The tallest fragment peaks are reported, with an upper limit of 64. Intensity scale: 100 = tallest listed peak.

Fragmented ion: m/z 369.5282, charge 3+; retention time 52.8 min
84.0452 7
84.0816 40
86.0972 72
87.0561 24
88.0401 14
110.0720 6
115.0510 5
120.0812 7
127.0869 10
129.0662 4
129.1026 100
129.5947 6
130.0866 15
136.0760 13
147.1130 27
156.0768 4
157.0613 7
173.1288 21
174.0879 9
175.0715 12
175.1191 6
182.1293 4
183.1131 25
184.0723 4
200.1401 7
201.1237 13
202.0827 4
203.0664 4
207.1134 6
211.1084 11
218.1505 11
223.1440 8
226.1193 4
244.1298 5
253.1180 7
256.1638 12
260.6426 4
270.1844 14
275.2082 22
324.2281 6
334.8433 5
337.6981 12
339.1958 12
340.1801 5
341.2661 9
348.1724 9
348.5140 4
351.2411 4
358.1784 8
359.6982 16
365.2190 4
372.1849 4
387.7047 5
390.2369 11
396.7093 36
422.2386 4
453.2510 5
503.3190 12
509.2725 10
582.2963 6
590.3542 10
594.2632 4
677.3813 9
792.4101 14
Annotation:
147.1130 → y1 +K
275.2082 → y2 +K
390.2369 → y3 +D
503.3190 → y4 +I
590.3542 → y5 +S
677.3813 → y6 +S
339.1958 → y6++
792.4101 → y7 +D
396.7093 → y7++
453.2510 → y8++ +L
202.0827 → b2 +NS
129.1026 → y1-H2O
130.0866 → y1-NH3
129.5947 → y2-NH3++
387.7047 → y7-H2O++
184.0723 → b2-H2O
87.0561 → a1
174.0879 → a2
84.0816 → immonium K-NH3
86.0972 → immonium L/I
88.0401 → immonium D
ID: NSLDSSIDKK
Confidence in the match: 99%
PTMs: none
Formula: C45H79N13O19
Calculated mass: 1105.5615 Da
Error: +1.1 ppm
Bond coverage: 8 of 9
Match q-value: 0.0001
Residues whose order the peaks leave open: N1-S2

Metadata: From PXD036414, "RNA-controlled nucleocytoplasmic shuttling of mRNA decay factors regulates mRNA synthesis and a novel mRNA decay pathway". Sample origin: Saccharomyces cerevisiae. Sample details: treatment: anti-FLAG pull-down (bait Xrn1-FLAG); extract: SDS-PAGE in-gel tryptic digest. enzyme=trypsin. The mass spectrometer used was Q Exactive, with HCD as the fragmentation method.